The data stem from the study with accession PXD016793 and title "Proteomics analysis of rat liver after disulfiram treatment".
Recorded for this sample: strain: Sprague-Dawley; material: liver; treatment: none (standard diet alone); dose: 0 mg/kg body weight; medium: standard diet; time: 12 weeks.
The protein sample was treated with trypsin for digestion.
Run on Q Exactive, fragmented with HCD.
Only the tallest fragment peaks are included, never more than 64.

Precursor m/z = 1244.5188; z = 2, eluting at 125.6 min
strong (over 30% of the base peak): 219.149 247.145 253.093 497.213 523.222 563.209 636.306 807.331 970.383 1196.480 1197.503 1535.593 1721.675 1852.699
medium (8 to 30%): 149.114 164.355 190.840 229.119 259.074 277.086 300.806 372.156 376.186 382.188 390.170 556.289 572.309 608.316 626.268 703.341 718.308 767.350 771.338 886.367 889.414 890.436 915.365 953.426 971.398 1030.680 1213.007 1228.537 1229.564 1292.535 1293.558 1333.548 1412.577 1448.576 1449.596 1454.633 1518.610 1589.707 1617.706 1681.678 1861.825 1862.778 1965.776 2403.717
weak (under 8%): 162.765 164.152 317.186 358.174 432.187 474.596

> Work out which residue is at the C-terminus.
Y, tyrosine.

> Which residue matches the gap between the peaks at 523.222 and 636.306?
Measured gap 113.084 versus residue mass 113.084: a match to leucine or isoleucine (L/I).

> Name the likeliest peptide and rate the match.
FVEM(ox)LMWSDHPEYPFHDEY, probability 0.99

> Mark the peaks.
y4 (563.209) | y6 (807.331) | y7 (970.383) | y9 (1196.480) | y10 (1333.548) | y11 (1448.576) | y12 (1535.593) | y13 (1721.675) | y14 (1852.699) | y15 (1965.776) | b2 (247.145) | b3 (376.186) | b4 (523.222) | b5 (636.306) | b6 (767.350) | b7 (953.426) | b10 (1292.535) | b12 (1518.610) | b13 (1681.678) | b3-H2O (358.174) | b5-CH4SO (572.309) | b10-CH4SO (1228.537) | b12-CH4SO (1454.633) | b13-CH4SO (1617.706) | b15-CH4SO (1861.825) | a2 (219.149) | internal VE (229.119) | internal DH (253.093) | internal EM(ox)-H2O (259.074) | internal EM(ox) (277.086) | internal EM(ox)L-H2O (372.156) | internal PFH (382.188) | internal EM(ox)L (390.170) | internal PFHD (497.213)